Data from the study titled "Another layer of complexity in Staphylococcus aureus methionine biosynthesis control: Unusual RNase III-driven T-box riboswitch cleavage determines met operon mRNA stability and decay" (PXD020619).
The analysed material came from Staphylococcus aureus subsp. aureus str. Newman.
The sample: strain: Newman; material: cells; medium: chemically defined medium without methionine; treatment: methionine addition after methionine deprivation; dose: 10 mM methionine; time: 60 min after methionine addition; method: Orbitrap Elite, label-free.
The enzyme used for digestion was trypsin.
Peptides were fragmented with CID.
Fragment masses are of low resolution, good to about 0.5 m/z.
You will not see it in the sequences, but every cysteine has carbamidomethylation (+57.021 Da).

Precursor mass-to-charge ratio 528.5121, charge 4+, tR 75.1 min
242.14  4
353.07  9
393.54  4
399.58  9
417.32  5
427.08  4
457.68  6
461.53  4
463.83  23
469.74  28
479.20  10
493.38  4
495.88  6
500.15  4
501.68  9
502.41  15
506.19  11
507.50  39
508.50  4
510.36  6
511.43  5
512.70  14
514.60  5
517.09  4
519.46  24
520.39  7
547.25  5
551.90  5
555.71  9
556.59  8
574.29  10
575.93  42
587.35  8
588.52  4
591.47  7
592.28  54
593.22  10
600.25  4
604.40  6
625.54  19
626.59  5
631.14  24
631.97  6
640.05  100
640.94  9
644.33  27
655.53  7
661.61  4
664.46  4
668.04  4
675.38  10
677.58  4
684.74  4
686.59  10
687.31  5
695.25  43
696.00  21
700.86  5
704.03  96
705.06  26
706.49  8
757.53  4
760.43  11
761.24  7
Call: M[+15.9949]SDEILQQFEAVKDDKAK
Reliability: secure, 99%
Elemental formula: C90H147N23O33S
Calculated mass: 2110.0252 Da
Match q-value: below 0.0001
Taxon: Staphylococcus aureus
Observed mass: 2110.019 Da
Order not shown by the fragments: M1-I5, L6-Q7, Q8-F9, E10-K18
What each peak is: 502.41 [y9^2+] | 507.50 [y13^3+] | 575.93 [y5 or y10^2+] | 640.05 [y11^2+] | 760.43 [y13^2+]